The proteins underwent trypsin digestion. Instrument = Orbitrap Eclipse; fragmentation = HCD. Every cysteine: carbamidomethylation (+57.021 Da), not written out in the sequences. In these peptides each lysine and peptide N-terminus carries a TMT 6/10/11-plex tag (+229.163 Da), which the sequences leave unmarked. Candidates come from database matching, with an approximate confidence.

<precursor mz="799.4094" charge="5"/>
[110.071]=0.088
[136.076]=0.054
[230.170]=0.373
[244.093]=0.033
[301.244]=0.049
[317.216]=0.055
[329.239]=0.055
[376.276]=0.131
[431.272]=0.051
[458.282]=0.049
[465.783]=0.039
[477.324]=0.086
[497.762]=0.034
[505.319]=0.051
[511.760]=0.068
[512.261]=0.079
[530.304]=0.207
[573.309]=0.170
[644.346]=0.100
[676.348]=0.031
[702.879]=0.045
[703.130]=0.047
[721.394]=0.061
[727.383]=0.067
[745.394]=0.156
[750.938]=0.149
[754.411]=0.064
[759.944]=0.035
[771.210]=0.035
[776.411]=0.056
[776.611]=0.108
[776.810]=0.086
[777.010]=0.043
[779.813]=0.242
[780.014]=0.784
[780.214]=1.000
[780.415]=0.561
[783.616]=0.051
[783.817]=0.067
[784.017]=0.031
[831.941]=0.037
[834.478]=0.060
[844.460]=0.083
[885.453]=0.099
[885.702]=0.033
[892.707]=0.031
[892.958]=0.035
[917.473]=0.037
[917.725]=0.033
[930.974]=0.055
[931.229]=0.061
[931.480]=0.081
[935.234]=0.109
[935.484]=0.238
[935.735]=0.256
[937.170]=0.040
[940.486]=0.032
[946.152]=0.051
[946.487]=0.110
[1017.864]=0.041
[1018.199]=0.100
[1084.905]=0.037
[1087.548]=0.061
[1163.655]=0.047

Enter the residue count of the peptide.
It has 27 residues.

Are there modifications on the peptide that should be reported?
Yes, this peptide carries phosphorylation on S22.

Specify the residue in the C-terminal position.
K, that is, lysine.

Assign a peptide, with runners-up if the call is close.
VEDATVNEYVERPEEFNKLDES[+79.9663]VERTK (prob. 0.98)

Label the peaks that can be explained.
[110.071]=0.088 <unknown>
[136.076]=0.054 <Y immonium>
[230.170]=0.373 <cleaved tag>
[244.093]=0.033 <unknown>
[301.244]=0.049 <a1+>
[317.216]=0.055 <y3++>
[329.239]=0.055 <b1+>
[376.276]=0.131 <y1+>
[431.272]=0.051 <y5++>
[458.282]=0.049 <b2+>
[465.783]=0.039 <y6-H3PO4++>
[477.324]=0.086 <y2+>
[497.762]=0.034 <unknown>
[505.319]=0.051 <unknown>
[511.760]=0.068 <unknown>
[512.261]=0.079 <unknown>
[530.304]=0.207 <y7-H3PO4++>
[573.309]=0.170 <b3+>
[644.346]=0.100 <b4+>
[676.348]=0.031 <unknown>
[702.879]=0.045 <unknown>
[703.130]=0.047 <unknown>
[721.394]=0.061 <unknown>
[727.383]=0.067 <b5-H2O+>
[745.394]=0.156 <b5+>
[750.938]=0.149 <unknown>
[754.411]=0.064 <unknown>
[759.944]=0.035 <unknown>
[771.210]=0.035 <unknown>
[776.411]=0.056 <unknown>
[776.611]=0.108 <unknown>
[776.810]=0.086 <unknown>
[777.010]=0.043 <unknown>
[779.813]=0.242 <prec-H3PO4^5>
[780.014]=0.784 <prec-H3PO4^5 isotope>
[780.214]=1.000 <prec-H3PO4^5 2nd isotope>
[780.415]=0.561 <prec-H3PO4^5 3rd isotope>
[783.616]=0.051 <unknown>
[783.817]=0.067 <unknown>
[784.017]=0.031 <unknown>
[831.941]=0.037 <unknown>
[834.478]=0.060 <unknown>
[844.460]=0.083 <b6+>
[885.453]=0.099 <unknown>
[885.702]=0.033 <unknown>
[892.707]=0.031 <unknown>
[892.958]=0.035 <unknown>
[917.473]=0.037 <unknown>
[917.725]=0.033 <unknown>
[930.974]=0.055 <unknown>
[931.229]=0.061 <unknown>
[931.480]=0.081 <unknown>
[935.234]=0.109 <unknown>
[935.484]=0.238 <unknown>
[935.735]=0.256 <unknown>
[937.170]=0.040 <unknown>
[940.486]=0.032 <b7-H2O+>
[946.152]=0.051 <b20+++>
[946.487]=0.110 <b20+++ isotope>
[1017.864]=0.041 <unknown>
[1018.199]=0.100 <unknown>
[1084.905]=0.037 <unknown>
[1087.548]=0.061 <b8+>
[1163.655]=0.047 <unknown>